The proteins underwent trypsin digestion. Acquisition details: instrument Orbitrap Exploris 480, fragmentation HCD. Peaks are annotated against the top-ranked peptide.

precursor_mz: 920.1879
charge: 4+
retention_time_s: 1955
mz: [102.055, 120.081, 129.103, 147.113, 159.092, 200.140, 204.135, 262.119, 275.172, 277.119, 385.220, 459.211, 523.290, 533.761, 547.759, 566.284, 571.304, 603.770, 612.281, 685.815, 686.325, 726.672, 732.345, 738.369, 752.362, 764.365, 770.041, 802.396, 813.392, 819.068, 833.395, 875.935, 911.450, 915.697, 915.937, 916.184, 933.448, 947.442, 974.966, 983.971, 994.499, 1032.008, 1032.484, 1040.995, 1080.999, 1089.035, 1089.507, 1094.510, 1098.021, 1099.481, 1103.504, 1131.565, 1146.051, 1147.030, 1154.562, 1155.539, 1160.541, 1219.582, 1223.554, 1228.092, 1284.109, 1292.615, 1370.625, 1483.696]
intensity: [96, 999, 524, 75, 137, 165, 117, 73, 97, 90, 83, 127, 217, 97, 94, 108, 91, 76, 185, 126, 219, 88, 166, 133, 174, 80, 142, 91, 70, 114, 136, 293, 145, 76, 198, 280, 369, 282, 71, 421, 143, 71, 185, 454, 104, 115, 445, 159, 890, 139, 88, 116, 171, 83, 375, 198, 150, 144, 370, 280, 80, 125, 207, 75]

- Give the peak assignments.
  - imm. E, 102.055
- imm. F, 120.081
- y1-18, 129.103
- y1, 147.113
- imm. W, 159.092
- b2, 200.140
- y2, 204.135
- internal-FN, 262.119
- y3, 275.172
- internal-FE, 277.119
- b4, 385.220
- y5, 523.290
- b9^2, 547.759
- y12^2, 566.284
- b5, 571.304
- b10-17^2, 603.770
- b10^2, 612.281
- b11^2, 685.815
- b6, 686.325
- y21^3, 732.345
- y15^2, 738.369
- y8, 752.362
- y22^3, 770.041
- y16^2, 802.396
- y23^3, 819.068
- b7, 833.395
- y17^2, 875.935
- parent-17^4, 915.937
- parent-17^4 iso1, 916.184
- y18^2, 933.448
- b8, 947.442
- y19-18^2, 974.966
- y19^2, 983.971
- y11, 994.499
- y20-17^2, 1032.484
- y20^2, 1040.995
- y21-17^2, 1089.507
- b9, 1094.510
- y21^2, 1098.021
- y12, 1131.565
- y22-17^2, 1146.051
- y22^2, 1154.562
- y23-17^2, 1219.582
- b10, 1223.554
- y23^2, 1228.092
- y24-17^2, 1284.109
- y24^2, 1292.615
- b11, 1370.625
- b12, 1483.696

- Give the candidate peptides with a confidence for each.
    AKGQWDFNFEFLNNTDFQSKEHGGKGGDTFAGK - confident, 99%

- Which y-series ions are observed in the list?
  y1, y2, y3, y5, y8, y11, y12, y15, y16, y17, y18, y19, y20, y21, y22, y23 and y24.